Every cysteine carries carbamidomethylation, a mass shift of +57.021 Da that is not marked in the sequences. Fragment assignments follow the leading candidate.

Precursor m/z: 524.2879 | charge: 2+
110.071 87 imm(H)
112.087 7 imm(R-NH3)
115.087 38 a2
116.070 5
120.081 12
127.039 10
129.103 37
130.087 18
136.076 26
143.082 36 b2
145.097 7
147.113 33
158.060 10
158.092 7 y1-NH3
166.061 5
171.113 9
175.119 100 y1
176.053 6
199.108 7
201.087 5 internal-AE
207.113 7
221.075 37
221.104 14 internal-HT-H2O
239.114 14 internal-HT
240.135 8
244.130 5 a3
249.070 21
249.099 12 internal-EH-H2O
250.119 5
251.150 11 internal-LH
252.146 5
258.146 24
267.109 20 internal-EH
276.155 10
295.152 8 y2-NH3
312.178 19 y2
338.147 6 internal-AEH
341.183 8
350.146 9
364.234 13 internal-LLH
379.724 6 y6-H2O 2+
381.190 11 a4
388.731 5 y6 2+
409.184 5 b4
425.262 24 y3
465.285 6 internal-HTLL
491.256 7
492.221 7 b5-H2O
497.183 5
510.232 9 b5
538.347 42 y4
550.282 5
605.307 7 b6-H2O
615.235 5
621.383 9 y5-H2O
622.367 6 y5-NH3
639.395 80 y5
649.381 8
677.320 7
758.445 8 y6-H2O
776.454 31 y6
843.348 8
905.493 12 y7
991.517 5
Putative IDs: {"AAEHTLLHR": 0.99}
PTMs: none
Elemental formula: C45H74N16O13
Theoretical neutral mass: 1046.5621 Da
Precursor error: -0.8 ppm
Explained intensity: 64%
Source protein: 3'-5' exoribonuclease HELZ2 (HELZ2, Q9BYK8)
Position in protein: 958-966
Species: Homo sapiens
Neutral mass: 1046.561 Da

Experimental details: The sample is from Homo sapiens. Sample conditions: clinical group: histologically normal; time: adult; material: liver; extract: basic reversed-phase peptide fractionation; method: basic reversed-phase fractionation, LTQ Orbitrap Elite; fraction: 01. enzyme=trypsin. Dissociation method: HCD.